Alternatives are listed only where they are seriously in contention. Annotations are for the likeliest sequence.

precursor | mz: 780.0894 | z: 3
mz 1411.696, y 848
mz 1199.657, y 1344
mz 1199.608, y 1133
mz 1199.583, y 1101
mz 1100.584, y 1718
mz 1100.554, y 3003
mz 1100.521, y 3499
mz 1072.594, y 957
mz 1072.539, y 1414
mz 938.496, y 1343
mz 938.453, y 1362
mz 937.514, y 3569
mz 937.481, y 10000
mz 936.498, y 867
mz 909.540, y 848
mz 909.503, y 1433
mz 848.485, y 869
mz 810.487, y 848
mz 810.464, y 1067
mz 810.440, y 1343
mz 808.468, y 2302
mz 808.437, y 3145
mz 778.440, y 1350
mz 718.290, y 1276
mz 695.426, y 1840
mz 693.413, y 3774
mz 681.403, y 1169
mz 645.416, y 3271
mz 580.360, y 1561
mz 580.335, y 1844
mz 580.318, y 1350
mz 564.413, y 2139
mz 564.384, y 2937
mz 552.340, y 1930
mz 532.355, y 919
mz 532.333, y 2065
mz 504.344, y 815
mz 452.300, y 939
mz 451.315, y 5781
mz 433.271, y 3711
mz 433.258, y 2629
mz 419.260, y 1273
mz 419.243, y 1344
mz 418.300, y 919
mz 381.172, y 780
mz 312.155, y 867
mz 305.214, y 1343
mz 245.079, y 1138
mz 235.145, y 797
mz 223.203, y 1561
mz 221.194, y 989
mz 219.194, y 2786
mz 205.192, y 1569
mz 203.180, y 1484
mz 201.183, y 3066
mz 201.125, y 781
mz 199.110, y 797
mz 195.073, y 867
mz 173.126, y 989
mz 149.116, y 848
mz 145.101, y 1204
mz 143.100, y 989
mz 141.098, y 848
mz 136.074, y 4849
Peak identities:
y1	451.315
y2	564.413
y3	695.426
y4	810.464
y5	909.540
b1	433.271
b2	580.335
b3	693.413
b4	808.437
b5	937.481
b6	1100.554
b7	1199.608
b9-H2O	1411.696
a2	552.340
imm(Y)	136.074
Rank 1: (itraq8)-QFIDEYVETVDMLK(itraq8), very strong, 99%
Formula: C92[13C]14H168N22[15N]2O32S
Share of listed intensity explained: 39%
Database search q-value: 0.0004
Protein: Phosphoinositide-3-kinase adaptor protein 1 (PIK3AP1, A0ABI7WY36)
Location: 427-440
Taxon: Felis catus
Neutral mass: 2337.246 Da
Stretches of unproven order: E8-T9

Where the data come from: The analysed material came from Felis catus. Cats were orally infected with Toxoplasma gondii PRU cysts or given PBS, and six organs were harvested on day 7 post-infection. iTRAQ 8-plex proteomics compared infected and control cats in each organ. Sample conditions: time: 7 days post-infection. Enzymatic digestion was performed using trypsin. MS instrument: TripleTOF 5600.